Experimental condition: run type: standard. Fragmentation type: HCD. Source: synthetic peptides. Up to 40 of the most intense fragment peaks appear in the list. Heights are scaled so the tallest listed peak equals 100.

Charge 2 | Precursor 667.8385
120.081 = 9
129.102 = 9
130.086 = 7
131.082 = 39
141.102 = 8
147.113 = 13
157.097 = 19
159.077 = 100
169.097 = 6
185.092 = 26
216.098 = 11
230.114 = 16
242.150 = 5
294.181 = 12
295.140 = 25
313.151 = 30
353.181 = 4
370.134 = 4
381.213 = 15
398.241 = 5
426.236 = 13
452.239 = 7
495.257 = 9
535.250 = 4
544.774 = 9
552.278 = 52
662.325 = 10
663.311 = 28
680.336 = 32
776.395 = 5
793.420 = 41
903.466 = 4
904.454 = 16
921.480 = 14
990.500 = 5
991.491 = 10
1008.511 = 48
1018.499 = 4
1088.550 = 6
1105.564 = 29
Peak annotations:
y1 +K 147.113
y2 +F 294.181
y3 +S 381.213
y4 +N 495.257
y5 +G 552.278
y6 +Q 680.336
y7 +L 793.420
y8 +Q 921.480
y9 +S 1008.511
y10 +P 1105.564
b2 +SA 159.077
b3 +A 230.114
y1-H2O 129.102
y1-NH3 130.086
y5-NH3 535.250
y6-H2O 662.325
y6-NH3 663.311
y7-NH3 776.395
y8-H2O 903.466
y8-NH3 904.454
y8-H2O²⁺ 452.239
y9-H2O 990.500
y9-NH3 991.491
y10-NH3²⁺ 544.774
a2 131.082
AP-CO internal 141.102
PS-CO internal 157.097
AP internal 169.097
PS internal 185.092
SQ internal 216.098
QL internal 242.150
PSQ-H2O internal 295.140
PSQ internal 313.151
PSQL internal 426.236
imm(F) 120.081
Interpretation: SAAPSQLQGNSFK (99%)
PTMs: none | Elemental formula: C57H91N17O20 | Precursor mass error: -0.1 ppm | Matched intensity: 97% | Observed mass: 1333.662 Da | Order taken from the database: S1-A2